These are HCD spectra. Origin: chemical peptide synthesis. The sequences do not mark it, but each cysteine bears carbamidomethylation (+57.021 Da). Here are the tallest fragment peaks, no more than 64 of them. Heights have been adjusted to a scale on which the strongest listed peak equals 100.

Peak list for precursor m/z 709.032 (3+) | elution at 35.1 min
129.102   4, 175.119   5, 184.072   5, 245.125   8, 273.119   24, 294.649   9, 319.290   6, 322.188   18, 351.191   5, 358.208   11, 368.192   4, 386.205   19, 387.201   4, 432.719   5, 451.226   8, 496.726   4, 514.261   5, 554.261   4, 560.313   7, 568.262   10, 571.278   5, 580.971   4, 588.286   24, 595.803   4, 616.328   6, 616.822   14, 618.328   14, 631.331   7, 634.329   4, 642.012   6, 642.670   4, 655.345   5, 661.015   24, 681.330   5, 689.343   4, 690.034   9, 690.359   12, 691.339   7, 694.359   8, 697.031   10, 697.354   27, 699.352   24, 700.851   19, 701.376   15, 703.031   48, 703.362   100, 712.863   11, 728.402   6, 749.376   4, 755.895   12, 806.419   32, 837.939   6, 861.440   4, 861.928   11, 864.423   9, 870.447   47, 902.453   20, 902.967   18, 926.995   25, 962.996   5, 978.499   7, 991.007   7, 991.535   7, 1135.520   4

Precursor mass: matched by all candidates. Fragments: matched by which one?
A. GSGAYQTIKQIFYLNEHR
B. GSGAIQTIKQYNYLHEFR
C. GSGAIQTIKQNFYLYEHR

Best fit: B
Matched b and y ions per candidate: 4 for A, 24 for B and 12 for C.

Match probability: 0.99
Explained peaks: 175.119 is y1; 322.188 is y2; 451.226 is y3; 588.286 is y4; 294.649 is y4 2+; 701.376 is y5; 351.191 is y5 2+; 864.423 is y6; 432.719 is y6 2+; 571.278 is y8 2+; 699.352 is y10 2+; 755.895 is y11 2+; 806.419 is y12 2+; 870.447 is y13 2+; 926.995 is y14 2+; 642.012 is y15 3+; 991.007 is y16 2+; 661.015 is y16 3+; 273.119 is b4; 386.205 is b5; 514.261 is b6; 728.402 is b8; 631.331 is b12 2+; 712.863 is b13 2+; 837.939 is b15 2+; 902.453 is b16 2+; 690.359 is y10-H2O 2+; 861.440 is y13-H2O 2+; 861.928 is y13-NH3 2+; 184.072 is b3-H2O; 368.192 is b5-H2O; 245.125 is a4; 358.208 is a5; 703.031 is p-H2O 3+; 703.362 is p-NH3 3+; 554.261 is internal YNYL